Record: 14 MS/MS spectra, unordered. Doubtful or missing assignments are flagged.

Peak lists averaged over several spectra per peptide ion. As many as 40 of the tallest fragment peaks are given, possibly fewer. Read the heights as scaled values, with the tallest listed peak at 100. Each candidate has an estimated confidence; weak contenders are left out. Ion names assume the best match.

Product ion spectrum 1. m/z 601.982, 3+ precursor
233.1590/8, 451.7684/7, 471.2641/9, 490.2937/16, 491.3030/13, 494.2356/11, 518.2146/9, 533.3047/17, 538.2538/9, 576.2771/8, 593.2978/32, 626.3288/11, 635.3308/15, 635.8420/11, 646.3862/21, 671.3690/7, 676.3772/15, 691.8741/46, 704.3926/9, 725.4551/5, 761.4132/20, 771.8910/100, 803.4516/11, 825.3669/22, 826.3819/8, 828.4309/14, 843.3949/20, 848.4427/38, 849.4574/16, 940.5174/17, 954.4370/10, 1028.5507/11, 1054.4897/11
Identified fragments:
- y5, 533.3047
- y6, 646.3862
- y7, 761.4132
- y8, 848.4427
- b5, 494.2356
- b6, 593.2978
- b8, 843.3949
- y8 isotope, 849.4574
Putative peptide: GALHDVYSLSDIMALAK [0.90]

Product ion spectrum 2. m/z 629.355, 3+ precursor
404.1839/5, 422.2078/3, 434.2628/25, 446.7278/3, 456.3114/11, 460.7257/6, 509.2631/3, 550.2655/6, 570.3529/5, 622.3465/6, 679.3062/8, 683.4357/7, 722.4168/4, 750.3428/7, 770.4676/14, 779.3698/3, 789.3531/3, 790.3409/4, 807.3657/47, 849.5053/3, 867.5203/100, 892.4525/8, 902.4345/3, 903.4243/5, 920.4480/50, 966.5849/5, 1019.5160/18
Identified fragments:
- y4, 456.3114
- y5, 570.3529
- y6, 683.4357
- y7, 770.4676
- y8, 867.5203
- y8^2+, 434.2628
- y9, 966.5849
- b4, 422.2078
- b5, 550.2655
- b6, 679.3062
- b7, 750.3428
- b8, 807.3657
- b8^2+, 404.1839
- b9, 920.4480
- b9^2+, 460.7257
- b10, 1019.5160
- y8-18, 849.5053
- b8-18, 789.3531
- b8-17, 790.3409
- b9-18, 902.4345
- b9-17, 903.4243
- a8, 779.3698
- a9, 892.4525
- internal-PSLNP, 509.2631
- internal-PSLNPL, 622.3465
Putative peptide: GHLNQEAGLVPSLNPLVK [0.99]

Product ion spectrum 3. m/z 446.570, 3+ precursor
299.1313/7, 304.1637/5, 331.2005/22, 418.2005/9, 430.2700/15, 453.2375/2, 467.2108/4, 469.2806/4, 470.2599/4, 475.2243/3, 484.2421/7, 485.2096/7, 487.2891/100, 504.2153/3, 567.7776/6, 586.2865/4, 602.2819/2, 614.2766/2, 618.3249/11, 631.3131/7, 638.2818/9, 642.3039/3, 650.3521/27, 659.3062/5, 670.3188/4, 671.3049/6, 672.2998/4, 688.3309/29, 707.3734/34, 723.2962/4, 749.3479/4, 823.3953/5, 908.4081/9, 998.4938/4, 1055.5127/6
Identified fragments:
- y3, 331.2005
- y4, 430.2700
- y5, 487.2891
- y6, 650.3521
- y7, 707.3734
- y10, 998.4938
- y11, 1055.5127
- b6, 484.2421
- b7, 631.3131
- b8, 688.3309
- b10, 908.4081
- y5-17, 470.2599
- y12-18^2+, 567.7776
- b6-17, 467.2108
- b7-17, 614.2766
- b8-18, 670.3188
- b8-17, 671.3049
- internal-PGSG, 299.1313
- b8-17 isotope, 672.2998
Putative peptide: GKPGSGFGYGVGVR [0.99]

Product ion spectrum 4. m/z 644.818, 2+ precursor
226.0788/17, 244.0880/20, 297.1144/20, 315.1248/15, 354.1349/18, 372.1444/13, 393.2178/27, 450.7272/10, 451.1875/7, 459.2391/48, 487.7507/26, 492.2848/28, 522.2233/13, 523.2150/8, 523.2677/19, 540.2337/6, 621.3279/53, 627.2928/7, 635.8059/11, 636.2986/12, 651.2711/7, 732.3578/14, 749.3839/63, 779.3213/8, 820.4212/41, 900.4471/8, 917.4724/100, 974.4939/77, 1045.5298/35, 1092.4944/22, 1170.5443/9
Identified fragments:
- y3, 393.2178
- y4, 492.2848
- y5, 621.3279
- y6, 749.3839
- y7, 820.4212
- y8, 917.4724
- y8^2+, 459.2391
- y9, 974.4939
- y9^2+, 487.7507
- y10, 1045.5298
- y10^2+, 523.2677
- b2, 244.0880
- b3, 315.1248
- b4, 372.1444
- b6, 540.2337
- y6-17, 732.3578
- y8-17, 900.4471
- y8-17^2+, 450.7272
- b2-18, 226.0788
- b3-18, 297.1144
- b4-18, 354.1349
- b5-18, 451.1875
- b6-18, 522.2233
- b7-17, 651.2711
- b8-18, 779.3213
- precursor-18^2+, 635.8059
- precursor-17^2+, 636.2986
Putative peptide: ENAGPAQEVFAR [0.99]

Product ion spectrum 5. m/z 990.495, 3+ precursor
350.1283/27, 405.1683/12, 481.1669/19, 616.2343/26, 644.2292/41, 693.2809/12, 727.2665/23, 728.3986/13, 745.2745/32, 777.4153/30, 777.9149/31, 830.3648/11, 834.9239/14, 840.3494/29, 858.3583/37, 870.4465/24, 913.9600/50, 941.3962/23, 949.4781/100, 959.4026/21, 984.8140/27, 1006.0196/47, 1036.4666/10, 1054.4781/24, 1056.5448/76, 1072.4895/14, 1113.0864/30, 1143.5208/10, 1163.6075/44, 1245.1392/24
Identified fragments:
- y6, 728.3986
- y14^2+, 777.4153
- y15^2+, 834.9239
- y16^2+, 870.4465
- y17^2+, 913.9600
- y18^2+, 949.4781
- y19^2+, 1006.0196
- y20^2+, 1056.5448
- y21^2+, 1113.0864
- y22^2+, 1163.6075
- y23^2+, 1245.1392
- b3, 350.1283
- b4, 481.1669
- b5, 644.2292
- b6, 745.2745
- b7, 858.3583
- b8, 959.4026
- b9, 1072.4895
- b10, 1143.5208
- b6-18, 727.2665
- b7-18, 840.3494
- b8-18, 941.3962
- b9-18, 1054.4781
- a5, 616.2343
- a7, 830.3648
- precursor-17^3+, 984.8140
- y14^2+ isotope, 777.9149
Putative peptide: FSDMYTLTIASADPQSISANKPVHFTK [0.90]

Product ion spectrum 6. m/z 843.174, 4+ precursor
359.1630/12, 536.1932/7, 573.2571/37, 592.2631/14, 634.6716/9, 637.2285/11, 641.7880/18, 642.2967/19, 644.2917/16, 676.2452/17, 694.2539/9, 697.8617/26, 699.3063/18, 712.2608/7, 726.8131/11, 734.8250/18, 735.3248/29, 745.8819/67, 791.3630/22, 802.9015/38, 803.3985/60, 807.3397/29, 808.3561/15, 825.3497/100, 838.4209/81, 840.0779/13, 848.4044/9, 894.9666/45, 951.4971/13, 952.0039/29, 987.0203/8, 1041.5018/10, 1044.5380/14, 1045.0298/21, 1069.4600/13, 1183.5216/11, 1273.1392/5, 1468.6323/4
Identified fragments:
- y14^2+, 745.8819
- y15^2+, 802.9015
- y16^2+, 838.4209
- y17^2+, 894.9666
- y18^2+, 951.4971
- y18^3+, 634.6716
- y19^2+, 987.0203
- y20^2+, 1044.5380
- y24^2+, 1273.1392
- b7, 712.2608
- b8, 825.3497
- b10, 1069.4600
- b11, 1183.5216
- b14, 1468.6323
- b5-18, 536.1932
- b6-18, 637.2285
- b7-18, 694.2539
- b8-18, 807.3397
- internal-PFN, 359.1630
- internal-PFNVD, 573.2571
- internal-PFNVDA, 644.2917
- y15^2+ isotope, 803.3985
- b8-18 isotope, 808.3561
- y18^2+ isotope, 952.0039
- y20^2+ isotope, 1045.0298
Putative peptide: EPDPDTGIPFNVDAIIANPPAYGHTHVAEALK [0.85]

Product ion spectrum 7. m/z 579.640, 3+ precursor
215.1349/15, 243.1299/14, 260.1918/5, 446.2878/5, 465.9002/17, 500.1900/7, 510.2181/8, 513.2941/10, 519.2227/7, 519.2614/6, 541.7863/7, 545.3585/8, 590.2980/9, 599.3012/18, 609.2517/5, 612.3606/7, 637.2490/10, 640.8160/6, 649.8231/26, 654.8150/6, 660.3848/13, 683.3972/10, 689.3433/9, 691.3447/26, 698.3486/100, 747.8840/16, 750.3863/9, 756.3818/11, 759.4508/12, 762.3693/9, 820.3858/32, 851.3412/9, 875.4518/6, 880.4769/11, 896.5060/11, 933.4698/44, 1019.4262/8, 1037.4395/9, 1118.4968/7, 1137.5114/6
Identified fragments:
- y2, 260.1918
- y4, 446.2878
- y5, 545.3585
- y6, 660.3848
- y7, 759.4508
- y8, 896.5060
- y10^2+, 541.7863
- y11^2+, 599.3012
- y12^2+, 649.8231
- y13^2+, 698.3486
- y13^3+, 465.9002
- y14^2+, 747.8840
- b2, 243.1299
- y11-18^2+, 590.2980
- y12-18^2+, 640.8160
- y13-18^2+, 689.3433
- a2, 215.1349
- internal-PTDGE, 500.1900
- internal-PTDGEH, 637.2490
Putative peptide: ELVPTDGEHVDVSVIK [0.99]

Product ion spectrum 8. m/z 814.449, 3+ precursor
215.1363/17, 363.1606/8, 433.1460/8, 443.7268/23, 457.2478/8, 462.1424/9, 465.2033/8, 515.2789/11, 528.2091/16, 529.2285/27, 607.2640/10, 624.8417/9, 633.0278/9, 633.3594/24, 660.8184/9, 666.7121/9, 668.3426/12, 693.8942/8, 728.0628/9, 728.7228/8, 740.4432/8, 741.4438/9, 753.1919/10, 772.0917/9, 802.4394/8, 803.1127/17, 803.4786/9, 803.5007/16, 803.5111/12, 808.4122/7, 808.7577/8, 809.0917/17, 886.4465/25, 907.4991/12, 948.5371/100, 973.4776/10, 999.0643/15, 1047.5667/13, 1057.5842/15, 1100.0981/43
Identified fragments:
- y7, 803.5007
- y12^2+, 693.8942
- y17^2+, 948.5371
- y18^2+, 999.0643
- y20^2+, 1100.0981
- y13-18^2+, 741.4438
- y19-18^2+, 1047.5667
- b5-18, 528.2091
- a2, 215.1363
- precursor-18^3+, 808.4122
- precursor-17^3+, 808.7577
- precursor-17^3+ isotope, 809.0917
Putative peptide: ELSDTPGLEIFSHVLSPIVFLK [0.60]

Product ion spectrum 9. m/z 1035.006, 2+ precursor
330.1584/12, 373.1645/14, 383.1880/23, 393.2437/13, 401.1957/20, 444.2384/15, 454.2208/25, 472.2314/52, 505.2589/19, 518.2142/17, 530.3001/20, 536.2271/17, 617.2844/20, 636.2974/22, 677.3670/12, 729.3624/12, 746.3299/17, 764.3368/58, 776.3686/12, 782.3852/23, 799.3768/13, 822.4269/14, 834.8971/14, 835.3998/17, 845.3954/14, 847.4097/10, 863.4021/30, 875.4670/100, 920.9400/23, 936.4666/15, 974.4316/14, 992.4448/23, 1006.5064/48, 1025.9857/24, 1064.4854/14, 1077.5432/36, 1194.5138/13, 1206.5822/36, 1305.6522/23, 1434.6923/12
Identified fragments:
- y3, 393.2437
- y4, 530.3001
- y5, 677.3670
- y7, 875.4670
- y8, 1006.5064
- y9, 1077.5432
- y10, 1206.5822
- y11, 1305.6522
- y12, 1434.6923
- y13^2+, 799.3768
- y14^2+, 834.8971
- y16^2+, 920.9400
- b3, 330.1584
- b4, 401.1957
- b5, 472.2314
- b7, 764.3368
- b8, 863.4021
- b9, 992.4448
- b11, 1194.5138
- b4-18, 383.1880
- b5-18, 454.2208
- b6-18, 617.2844
- b7-18, 746.3299
- b8-18, 845.3954
- b9-18, 974.4316
- a5, 444.2384
- a8, 835.3998
- precursor-18^2+, 1025.9857
- internal-PTFHFV, 729.3624
Putative peptide: EVTAAYEVEAMPTFHFVK [0.99]

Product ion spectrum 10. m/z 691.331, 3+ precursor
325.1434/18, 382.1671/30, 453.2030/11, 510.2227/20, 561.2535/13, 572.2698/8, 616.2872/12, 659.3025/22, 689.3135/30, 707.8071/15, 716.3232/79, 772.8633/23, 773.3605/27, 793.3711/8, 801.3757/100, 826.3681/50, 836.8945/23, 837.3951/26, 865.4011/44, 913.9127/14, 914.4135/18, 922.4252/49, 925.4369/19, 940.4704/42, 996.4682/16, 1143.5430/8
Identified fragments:
- y5, 561.2535
- y6, 689.3135
- y7, 826.3681
- y8, 925.4369
- y9, 996.4682
- y10, 1143.5430
- y10^2+, 572.2698
- y12^2+, 659.3025
- y13^2+, 716.3232
- y14^2+, 772.8633
- y15^2+, 801.3757
- y16^2+, 836.8945
- y17^2+, 865.4011
- y18^2+, 922.4252
- y13-17^2+, 707.8071
- y18-17^2+, 913.9127
- b3-18, 325.1434
- b4-18, 382.1671
- b5-18, 453.2030
- b6-18, 510.2227
- y14^2+ isotope, 773.3605
- y16^2+ isotope, 837.3951
- y18-17^2+ isotope, 914.4135
Putative peptide: EVNGAGINSSFAVHQDVDGR [0.99]

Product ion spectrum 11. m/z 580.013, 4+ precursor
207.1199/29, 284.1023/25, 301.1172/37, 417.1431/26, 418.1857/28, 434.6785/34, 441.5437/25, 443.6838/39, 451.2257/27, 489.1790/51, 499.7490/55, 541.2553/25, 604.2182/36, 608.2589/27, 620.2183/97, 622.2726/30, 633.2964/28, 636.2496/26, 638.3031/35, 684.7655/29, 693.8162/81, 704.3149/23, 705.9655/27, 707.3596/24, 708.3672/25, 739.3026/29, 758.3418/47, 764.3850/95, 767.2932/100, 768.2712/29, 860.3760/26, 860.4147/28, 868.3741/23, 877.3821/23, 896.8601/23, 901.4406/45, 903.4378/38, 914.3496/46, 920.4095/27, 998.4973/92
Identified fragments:
- y7, 707.3596
- y8, 764.3850
- y9, 901.4406
- y9^2+, 451.2257
- y10, 998.4973
- y10^2+, 499.7490
- y12^2+, 638.3031
- b4, 489.1790
- b5, 620.2183
- b6, 767.2932
- b7, 914.3496
- y13-17^2+, 693.8162
- a6, 739.3026
Putative peptide: GMYHMFFQYNPHGPTFGTGK [0.90]

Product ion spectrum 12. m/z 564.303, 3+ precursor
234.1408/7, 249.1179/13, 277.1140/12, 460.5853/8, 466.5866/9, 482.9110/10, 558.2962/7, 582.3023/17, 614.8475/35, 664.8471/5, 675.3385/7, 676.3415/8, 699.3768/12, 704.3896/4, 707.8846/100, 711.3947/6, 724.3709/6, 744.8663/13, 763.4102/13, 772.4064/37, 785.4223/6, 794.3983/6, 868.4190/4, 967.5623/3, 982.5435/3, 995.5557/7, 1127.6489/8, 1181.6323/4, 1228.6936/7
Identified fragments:
- y2, 234.1408
- y6, 704.3896
- y10, 1127.6489
- y11, 1228.6936
- y11^2+, 614.8475
- y12^2+, 707.8846
- y13^2+, 772.4064
- b2, 277.1140
- y12-17^2+, 699.3768
- y13-18^2+, 763.4102
- a2, 249.1179
- precursor-18^3+, 558.2962
Putative peptide: FEWTGPLRPYPISK [0.90]

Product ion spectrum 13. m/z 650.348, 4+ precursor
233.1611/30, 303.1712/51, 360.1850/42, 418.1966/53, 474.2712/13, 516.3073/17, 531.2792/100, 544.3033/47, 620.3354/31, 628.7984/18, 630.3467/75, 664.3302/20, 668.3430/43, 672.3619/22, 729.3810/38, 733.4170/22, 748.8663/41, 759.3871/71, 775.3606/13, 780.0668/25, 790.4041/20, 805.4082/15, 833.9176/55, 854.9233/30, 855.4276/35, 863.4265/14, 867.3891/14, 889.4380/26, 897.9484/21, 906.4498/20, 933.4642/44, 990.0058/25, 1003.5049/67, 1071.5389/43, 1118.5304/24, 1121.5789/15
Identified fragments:
- y2, 303.1712
- y3, 418.1966
- y4, 531.2792
- y5, 630.3467
- y6, 759.3871
- y7, 906.4498
- y8, 1003.5049
- y9, 1118.5304
- y12^2+, 748.8663
- y13^2+, 805.4082
- y14^2+, 833.9176
- y15^2+, 897.9484
- y16^2+, 933.4642
- y17^2+, 990.0058
- y18^2+, 1071.5389
- y20^3+, 780.0668
- b5, 620.3354
- b6, 733.4170
- a2, 233.1611
- internal-PVY, 360.1850
- internal-PVYLA, 544.3033
- internal-PVYLAQ, 672.3619
Putative peptide: FIPVYLAQGILQHDPFEVLDQR [0.99]

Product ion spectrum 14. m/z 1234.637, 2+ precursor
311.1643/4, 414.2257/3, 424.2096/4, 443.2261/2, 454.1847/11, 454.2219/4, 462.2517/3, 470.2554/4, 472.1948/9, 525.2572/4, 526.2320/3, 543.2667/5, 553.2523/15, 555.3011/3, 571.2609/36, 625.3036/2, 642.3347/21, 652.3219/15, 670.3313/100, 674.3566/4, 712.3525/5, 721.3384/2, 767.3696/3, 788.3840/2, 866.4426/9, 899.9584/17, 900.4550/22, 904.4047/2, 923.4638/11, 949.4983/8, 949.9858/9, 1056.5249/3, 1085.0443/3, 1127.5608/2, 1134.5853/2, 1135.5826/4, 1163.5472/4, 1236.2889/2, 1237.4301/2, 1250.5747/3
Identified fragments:
- y10, 788.3840
- y13, 1163.5472
- y14, 1250.5747
- y20^2+, 899.9584
- y21^2+, 949.4983
- y23^2+, 1056.5249
- y25^2+, 1134.5853
- b5, 472.1948
- b6, 571.2609
- b7, 670.3313
- b8, 767.3696
- b9, 866.4426
- b10, 923.4638
- y6-17, 443.2261
- b5-18, 454.1847
- b6-18, 553.2523
- b7-18, 652.3219
- a6, 543.2667
- a7, 642.3347
- y20^2+ isotope, 900.4550
- y21^2+ isotope, 949.9858
Putative peptide: EAGVDVVPVGPVVSFLDDAAAGAGGAK [0.90]

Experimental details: Sample organism: Zea mays. Fragmented by CID.